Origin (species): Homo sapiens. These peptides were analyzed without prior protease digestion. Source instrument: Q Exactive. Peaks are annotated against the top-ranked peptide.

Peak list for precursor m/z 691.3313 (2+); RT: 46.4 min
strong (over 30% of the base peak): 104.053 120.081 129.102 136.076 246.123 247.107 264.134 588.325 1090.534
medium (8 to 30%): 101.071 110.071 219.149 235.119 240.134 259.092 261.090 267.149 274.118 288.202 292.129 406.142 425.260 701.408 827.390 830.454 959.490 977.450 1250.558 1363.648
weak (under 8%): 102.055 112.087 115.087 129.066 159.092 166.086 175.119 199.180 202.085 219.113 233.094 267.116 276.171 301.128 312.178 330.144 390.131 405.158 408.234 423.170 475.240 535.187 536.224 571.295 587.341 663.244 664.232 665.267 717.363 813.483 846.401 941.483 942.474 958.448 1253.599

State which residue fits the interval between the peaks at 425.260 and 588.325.
The difference is 163.065, which corresponds to tyrosine (Y), residue mass 163.063.

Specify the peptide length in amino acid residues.
The peptide has 10 residues.

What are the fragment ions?
288.20  y_2
425.26  y_3
588.33  y_4
701.41  y_5
830.45  y_6
959.49  y_7
1090.53  y_8
1253.60  y_9
292.13  b_2
423.17  b_3
1250.56  b_9
408.23  y_3-NH3
571.30  y_4-NH3
941.48  y_7-H2O
942.47  y_7-NH3
274.12  b_2-H2O
405.16  b_3-H2O
406.14  b_3-NH3
535.19  b_4-NH3
663.24  b_5-H2O
664.23  b_5-NH3
101.07  a_1
264.13  a_2
233.09  int(ME-CO)
259.09  int(EE)
261.09  int(ME)
301.13  int(YH)
390.13  int(MEE)
102.06  Imm-E
104.05  Imm-M
110.07  Imm-H
112.09  Imm-R-NH3
136.08  Imm-Y

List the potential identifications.
QYMEEIYHRI (0.99)

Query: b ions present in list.
b2, b3 and b9.